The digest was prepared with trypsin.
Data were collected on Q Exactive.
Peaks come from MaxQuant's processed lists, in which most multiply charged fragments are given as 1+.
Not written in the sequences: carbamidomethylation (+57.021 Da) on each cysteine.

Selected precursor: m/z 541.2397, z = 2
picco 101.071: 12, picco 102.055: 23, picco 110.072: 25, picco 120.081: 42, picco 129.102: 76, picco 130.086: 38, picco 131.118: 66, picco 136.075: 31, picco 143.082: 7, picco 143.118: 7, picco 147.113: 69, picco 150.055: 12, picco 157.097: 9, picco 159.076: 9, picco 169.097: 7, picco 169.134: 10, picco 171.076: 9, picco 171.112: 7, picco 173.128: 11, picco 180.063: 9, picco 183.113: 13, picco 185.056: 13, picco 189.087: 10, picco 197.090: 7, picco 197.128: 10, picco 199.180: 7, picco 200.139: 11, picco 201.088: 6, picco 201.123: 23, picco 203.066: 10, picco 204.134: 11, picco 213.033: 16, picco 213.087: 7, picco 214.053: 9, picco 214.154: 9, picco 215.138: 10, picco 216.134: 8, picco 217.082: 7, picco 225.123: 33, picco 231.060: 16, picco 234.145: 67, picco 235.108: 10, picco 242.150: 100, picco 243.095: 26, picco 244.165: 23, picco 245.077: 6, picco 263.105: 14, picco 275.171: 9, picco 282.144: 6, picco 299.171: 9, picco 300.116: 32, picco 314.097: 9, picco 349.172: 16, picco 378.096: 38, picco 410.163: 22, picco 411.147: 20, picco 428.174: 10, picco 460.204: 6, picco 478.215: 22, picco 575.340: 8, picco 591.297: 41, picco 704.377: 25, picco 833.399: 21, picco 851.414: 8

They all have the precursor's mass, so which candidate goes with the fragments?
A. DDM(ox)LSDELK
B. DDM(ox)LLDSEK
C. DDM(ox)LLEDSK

DDM(ox)LLEDSK, option C. Match counts for b and y ions: 6 for A, 7 for B and 9 for C.

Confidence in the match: 0.99
Peak identities:
102.06 → imm. E
129.10 → y1-H2O
130.09 → y1-NH3
147.11 → y1
203.07 → a2
216.13 → y2-H2O
231.06 → b2
234.15 → y2
314.10 → b3-CH4SO
349.17 → y3
378.10 → b3
460.20 → y4-H2O
478.22 → y4
591.30 → y5
704.38 → y6
833.40 → y7-H2O
851.41 → y7